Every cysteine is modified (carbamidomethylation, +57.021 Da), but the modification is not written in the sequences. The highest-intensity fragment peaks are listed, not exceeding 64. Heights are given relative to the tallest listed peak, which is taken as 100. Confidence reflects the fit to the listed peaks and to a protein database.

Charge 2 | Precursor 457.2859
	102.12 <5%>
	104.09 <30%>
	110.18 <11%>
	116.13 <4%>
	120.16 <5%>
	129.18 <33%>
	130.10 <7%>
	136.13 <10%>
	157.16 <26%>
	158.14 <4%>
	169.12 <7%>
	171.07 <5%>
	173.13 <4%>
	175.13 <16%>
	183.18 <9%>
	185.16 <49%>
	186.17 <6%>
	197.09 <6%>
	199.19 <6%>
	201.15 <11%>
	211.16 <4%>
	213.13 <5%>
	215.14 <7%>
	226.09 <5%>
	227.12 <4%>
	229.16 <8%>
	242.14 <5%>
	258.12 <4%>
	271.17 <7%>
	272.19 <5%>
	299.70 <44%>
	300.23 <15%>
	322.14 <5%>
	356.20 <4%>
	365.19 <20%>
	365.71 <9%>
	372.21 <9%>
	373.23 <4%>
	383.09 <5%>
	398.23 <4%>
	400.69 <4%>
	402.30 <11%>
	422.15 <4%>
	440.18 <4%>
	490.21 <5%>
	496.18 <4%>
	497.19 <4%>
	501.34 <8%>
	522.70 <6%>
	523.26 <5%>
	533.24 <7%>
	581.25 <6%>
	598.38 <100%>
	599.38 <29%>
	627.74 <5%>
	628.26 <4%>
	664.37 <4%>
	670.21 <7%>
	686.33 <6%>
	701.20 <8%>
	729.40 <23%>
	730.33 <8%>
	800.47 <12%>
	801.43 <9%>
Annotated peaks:
104.09 imm. M
157.16 a2
175.13 y1
185.16 b2
299.70 y5++
365.19 y6++
402.30 y3
501.34 y4
598.38 y5
599.38 y5 M+1
729.40 y6
730.33 y6 M+1
800.47 y7
Best hit: LAMPVKVR
Conf.: very high
Mods: none
Calculated mass: 912.5579 Da
Precursor error: -0.7 ppm
Intensity explained: 53%
Bonds covered: 6 of 7
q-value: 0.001
From protein: Ankyrin-1 (ANK1, P16157)
Location: 1323-1330
Protein's organism: Homo sapiens

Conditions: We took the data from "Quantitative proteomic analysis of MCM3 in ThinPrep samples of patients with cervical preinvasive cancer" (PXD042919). The sample was obtained from Homo sapiens. The digest was prepared with trypsin. The fragment scans are low resolution (about ±0.5 m/z).